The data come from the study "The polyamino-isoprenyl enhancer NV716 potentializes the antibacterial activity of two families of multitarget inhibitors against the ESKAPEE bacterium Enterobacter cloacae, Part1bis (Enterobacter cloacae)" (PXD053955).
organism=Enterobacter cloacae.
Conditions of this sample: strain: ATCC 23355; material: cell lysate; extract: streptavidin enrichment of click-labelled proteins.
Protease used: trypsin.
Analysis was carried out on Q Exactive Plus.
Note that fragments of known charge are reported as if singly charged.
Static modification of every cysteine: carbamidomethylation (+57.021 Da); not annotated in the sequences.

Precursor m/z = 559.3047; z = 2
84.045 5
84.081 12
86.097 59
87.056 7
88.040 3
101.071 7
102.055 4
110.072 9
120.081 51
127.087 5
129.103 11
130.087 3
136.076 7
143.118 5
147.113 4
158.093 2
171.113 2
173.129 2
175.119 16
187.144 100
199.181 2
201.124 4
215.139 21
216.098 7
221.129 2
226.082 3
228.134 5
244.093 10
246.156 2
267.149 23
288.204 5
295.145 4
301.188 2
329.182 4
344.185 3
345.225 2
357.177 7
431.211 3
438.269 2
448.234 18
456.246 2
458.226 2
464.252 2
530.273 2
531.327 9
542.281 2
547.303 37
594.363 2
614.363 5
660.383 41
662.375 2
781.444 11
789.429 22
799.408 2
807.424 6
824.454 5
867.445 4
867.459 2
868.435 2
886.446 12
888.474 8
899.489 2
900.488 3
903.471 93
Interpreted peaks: {"84.045": "imm E-H2O", "86.097": "imm L/I", "87.056": "imm N", "102.055": "imm E", "158.093": "y1-NH3", "175.119": "y1", "187.144": "a2", "215.139": "b2", "216.098": "internal-NE-CO", "226.082": "internal-NE-H2O", "228.134": "internal-LN", "244.093": "internal-NE", "288.204": "y2", "301.188": "a3", "329.182": "b3", "357.177": "internal-LNE", "431.211": "y3-NH3", "448.234": "y3", "456.246": "internal-NELV", "458.226": "b4", "530.273": "y4-NH3", "547.303": "y4", "660.383": "y5", "789.429": "y6", "886.446": "y7-NH3", "903.471": "y7"}
Sequence: TLNELVCLR (prob. 99%)
Modifications: only the fixed ones
Elemental formula: C47H84N14O15S
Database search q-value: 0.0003
Residues whose order the peaks leave open: T1-L2